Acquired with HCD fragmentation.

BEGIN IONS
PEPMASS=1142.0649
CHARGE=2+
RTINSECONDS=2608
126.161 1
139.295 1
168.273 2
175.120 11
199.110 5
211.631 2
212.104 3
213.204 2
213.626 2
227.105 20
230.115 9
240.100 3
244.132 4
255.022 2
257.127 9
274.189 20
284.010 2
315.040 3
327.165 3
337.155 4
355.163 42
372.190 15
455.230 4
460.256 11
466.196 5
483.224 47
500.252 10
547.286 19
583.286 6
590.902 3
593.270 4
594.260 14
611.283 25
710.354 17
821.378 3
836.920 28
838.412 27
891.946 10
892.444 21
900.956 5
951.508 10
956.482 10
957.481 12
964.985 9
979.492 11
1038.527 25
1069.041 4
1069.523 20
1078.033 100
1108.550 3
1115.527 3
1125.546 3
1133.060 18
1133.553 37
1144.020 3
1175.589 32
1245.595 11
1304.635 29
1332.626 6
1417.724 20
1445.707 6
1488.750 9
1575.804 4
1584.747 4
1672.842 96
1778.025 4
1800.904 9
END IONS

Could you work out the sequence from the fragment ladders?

Given a precursor m/z of 1142.0649 and a charge of 2+, the neutral mass equals 2282.115 Da.

y-ion ladder, read starting at the C-terminus, from H2O plus a proton (19.018):
y1 175.120: +156.102 = R
y2 274.189: +99.069 = V
y ion 460.256: +186.067 = a mass that would fit W, or A + D, or E + G
y ion 547.286: +87.030 = S
y ion 710.354: +163.068 = Y
y ion 838.412: +128.058 = Q
y ion 1038.527: +200.115 = a mass that would fit L/I + S, or T + V
y ion 1175.589: +137.062 = H
y ion 1304.635: +129.046 = E
y ion 1417.724: +113.089 = L/I
y ion 1488.750: +71.026 = A
y ion 1672.842: +184.092 = a mass that would fit P + S
y ion 1800.904: +128.062 = Q
How far from the last y ion to MH+? 482.22 = a gap (residues unknown)

Start at 1.007 (a proton) and follow the b series from the N-terminus:
b ion 355.163: +354.156 = a gap (residues unknown)
b ion 483.224: +128.061 = Q
b ion 611.283: +128.059 = Q
b ion 979.492: +368.209 = a gap (residues unknown)
b ion 1245.595: +266.103 = a mass that would fit E + H
b ion 1332.626: +87.031 = S
b ion 1445.707: +113.081 = L/I

Result: {354.156}QQ{184.092}ALEHSLQYS{186.067}VR, incomplete where a mass is shown. L = Leu or Ile.

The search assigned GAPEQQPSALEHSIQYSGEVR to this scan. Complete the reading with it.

GAPE weighs 354.154, for the gap of 354.156.
PS weighs 184.085, for the gap of 184.092.
GE weighs 186.064, for the gap of 186.067.
The whole peptide comes to 2282.093 Da, against 2282.115 measured.

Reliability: confident, 99%
What each peak is: 175.12 -> y1 | 274.19 -> y2 | 460.26 -> y4 | 547.29 -> y5 | 710.35 -> y6 | 838.41 -> y7 | 1038.53 -> y9 | 1175.59 -> y10 | 1304.64 -> y11 | 1417.72 -> y12 | 1488.75 -> y13 | 1575.80 -> y14 | 1672.84 -> y15 | 836.92 -> y15++ | 1800.90 -> y16 | 900.96 -> y16++ | 964.99 -> y17++ | 1078.03 -> y19++ | 355.16 -> b4 | 483.22 -> b5 | 611.28 -> b6 | 979.49 -> b10 | 1245.60 -> b12 | 1332.63 -> b13 | 1445.71 -> b14 | 821.38 -> y7-NH3 | 891.95 -> y16-H2O++ | 892.44 -> y16-NH3++ | 1069.52 -> y19-NH3++ | 337.16 -> b4-H2O | 466.20 -> b5-NH3 | 593.27 -> b6-H2O | 594.26 -> b6-NH3 | 455.23 -> a5 | 583.29 -> a6 | 1133.06 -> parent-H2O++ | 1133.55 -> parent-NH3++ | 199.11 -> internal-PE-CO | 227.11 -> internal-PE | 257.13 -> internal-QQ